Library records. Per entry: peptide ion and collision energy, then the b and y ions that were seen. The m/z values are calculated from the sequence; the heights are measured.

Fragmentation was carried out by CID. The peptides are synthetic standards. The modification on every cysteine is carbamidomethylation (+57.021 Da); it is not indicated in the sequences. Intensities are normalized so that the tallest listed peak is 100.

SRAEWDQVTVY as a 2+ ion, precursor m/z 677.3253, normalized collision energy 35
244.140, 3 = b2+
281.150, 10 = y2+
315.178, 1 = b3+
373.167, 1 = b6++
382.197, 7 = y3+
437.196, 1 = b7++
444.220, 5 = b4+
481.266, 3 = y4+
486.730, 6 = b8++
537.254, 21 = b9++
586.788, 100 = b10++
609.324, 2 = y5+
630.299, 8 = b5+
633.809, 1 = y10++
724.351, 1 = y6+
745.326, 5 = b6+
873.385, 8 = b7+
910.430, 2 = y7+
972.453, 32 = b8+
1039.473, 1 = y8+
1073.501, 25 = b9+
1110.510, 1 = y9+
1172.569, 13 = b10+

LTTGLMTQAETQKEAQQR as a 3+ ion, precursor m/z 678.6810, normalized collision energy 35
215.139, 3 = b2+
216.122, 1 = y3++
251.640, 1 = y4++
303.178, 1 = y2+
316.162, 1 = y5++
316.187, 1 = b3+
373.208, 2 = b4+
380.209, 1 = y6++
431.236, 1 = y3+
444.238, 1 = y7++
486.292, 5 = b5+
494.762, 4 = y8++
502.273, 2 = y4+
559.283, 4 = y9++
594.802, 8 = y10++
617.333, 3 = b6+
631.316, 3 = y5+
658.831, 8 = y11++
702.364, 1 = b13++
709.355, 26 = y12++
718.380, 1 = b7+
759.411, 1 = y6+
766.885, 1 = b14++
774.875, 47 = y13++
802.403, 1 = b15++
831.417, 13 = y14++
846.439, 2 = b8+
859.928, 27 = y15++
866.433, 1 = b16++
887.469, 1 = y7+
910.452, 100 = y16++
917.476, 2 = b9+
930.462, 2 = b17++
960.976, 10 = y17++
988.517, 1 = y8+
1046.519, 1 = b10+
1117.560, 1 = y9+
1147.566, 1 = b11+
1188.597, 1 = y10+
1275.625, 1 = b12+
1316.655, 1 = y11+

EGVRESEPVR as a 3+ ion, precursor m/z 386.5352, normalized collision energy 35
137.597, 1 = y2++
175.119, 2 = y1+
186.124, 27 = y3++
187.071, 1 = b2+
250.645, 1 = y4++
274.187, 4 = y2+
286.140, 1 = b3+
286.145, 1 = b5++
294.161, 1 = y5++
371.240, 100 = y3+
394.183, 1 = b7++
436.733, 2 = y7++
442.241, 4 = b4+
442.709, 4 = b8++
486.267, 1 = y8++
492.243, 1 = b9++
500.283, 8 = y4+
514.778, 4 = y9++
571.283, 1 = b5+
587.315, 1 = y5+
658.315, 1 = b6+
716.357, 1 = y6+
787.358, 1 = b7+